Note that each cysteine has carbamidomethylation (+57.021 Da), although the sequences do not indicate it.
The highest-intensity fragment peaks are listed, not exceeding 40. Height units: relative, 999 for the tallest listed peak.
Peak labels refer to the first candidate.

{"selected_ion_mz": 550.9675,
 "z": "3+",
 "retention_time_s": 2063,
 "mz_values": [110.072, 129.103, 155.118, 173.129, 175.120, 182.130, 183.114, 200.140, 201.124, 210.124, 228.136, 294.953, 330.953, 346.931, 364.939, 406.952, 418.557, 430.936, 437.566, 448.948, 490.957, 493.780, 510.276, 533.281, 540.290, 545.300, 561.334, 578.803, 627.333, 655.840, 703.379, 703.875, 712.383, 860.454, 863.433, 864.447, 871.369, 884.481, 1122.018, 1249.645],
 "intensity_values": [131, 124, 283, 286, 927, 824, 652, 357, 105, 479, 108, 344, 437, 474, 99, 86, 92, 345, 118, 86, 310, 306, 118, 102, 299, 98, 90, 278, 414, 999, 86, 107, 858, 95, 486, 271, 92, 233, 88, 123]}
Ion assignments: y1 175.120; y4 540.290; y7 863.433; y8++ 510.276; y9++ 578.803; y10++ 627.333; y11++ 655.840; y11+++ 437.566; y12++ 712.383; b2 228.136; y12-H2O++ 703.379; y12-NH3++ 703.875; b2-H2O 210.124; a2 200.140; parent-NH3+++ 545.300; immonium H 110.072
Match: QVIGPHRPPELHDR (secure)
Calculated monoisotopic mass: 1649.8750 Da; Mass error: +3.4 ppm; Matched intensity: 50%; Cleavages seen: 8 of 13; Species: Homo sapiens; Neutral mass: 1649.881 Da; Order taken from the database: Q1-V2, P8-E10, L11-D13

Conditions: The sample originates from Homo sapiens. Fragmentation was done with HCD.